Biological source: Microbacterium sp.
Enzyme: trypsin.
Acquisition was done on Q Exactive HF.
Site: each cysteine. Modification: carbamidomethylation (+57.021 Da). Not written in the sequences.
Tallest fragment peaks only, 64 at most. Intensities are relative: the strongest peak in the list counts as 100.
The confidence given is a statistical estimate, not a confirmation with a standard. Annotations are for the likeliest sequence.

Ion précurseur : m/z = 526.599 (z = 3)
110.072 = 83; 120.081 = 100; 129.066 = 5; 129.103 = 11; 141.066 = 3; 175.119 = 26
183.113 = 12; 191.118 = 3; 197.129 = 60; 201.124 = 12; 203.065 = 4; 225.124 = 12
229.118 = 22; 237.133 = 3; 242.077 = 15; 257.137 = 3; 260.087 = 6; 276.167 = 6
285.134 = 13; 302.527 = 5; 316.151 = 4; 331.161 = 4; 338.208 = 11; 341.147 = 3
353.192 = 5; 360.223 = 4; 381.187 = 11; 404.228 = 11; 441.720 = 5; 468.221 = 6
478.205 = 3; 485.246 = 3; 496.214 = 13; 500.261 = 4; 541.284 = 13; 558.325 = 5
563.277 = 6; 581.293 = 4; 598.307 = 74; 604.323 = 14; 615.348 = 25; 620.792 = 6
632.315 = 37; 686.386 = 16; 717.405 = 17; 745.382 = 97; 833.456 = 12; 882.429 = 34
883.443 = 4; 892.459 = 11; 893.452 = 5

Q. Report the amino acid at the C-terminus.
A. Arginine, written R.

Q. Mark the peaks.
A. y1 +R = 175.119, y2 +T = 276.167, y3 +Q = 404.228, y4 +H = 541.284, y5 +G = 598.307, y6 +F = 745.382, y7 +H = 882.429, y7²⁺ = 441.720, y10²⁺ +SGV = 563.277, y11²⁺ +D = 620.792, b2 +[Gln->pyro-Glu]-QL = 225.124, b3 +L = 338.208, a2 = 197.129, LD-CO internal = 201.124, DS internal = 203.065, LD internal = 229.118, VH internal = 237.133, DSG-H2O internal = 242.077, DSG internal = 260.087, HF internal = 285.134, LDS internal = 316.151, SGVH internal = 381.187, immonium H = 110.072, immonium F = 120.081

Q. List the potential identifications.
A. [Gln->pyro-Glu]-QLLDSGVHFGHQTR
Est. probability: 99%

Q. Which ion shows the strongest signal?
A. The peak at m/z 120.081 is assigned to immonium F, which represents the immonium ion of phenylalanine.

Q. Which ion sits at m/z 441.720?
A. m/z 441.720, ion y7²⁺, the last 7 residues (HFGHQTR), charge 2+.

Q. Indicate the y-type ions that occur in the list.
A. y1, y2, y3, y4, y5, y6, y7, y10 and y11.

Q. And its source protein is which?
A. Small ribosomal subunit protein uS2 (rpsB, A0A147EVH8, Microbacterium testaceum), residues 8 to 21; it is shared, with other genes numbering 1.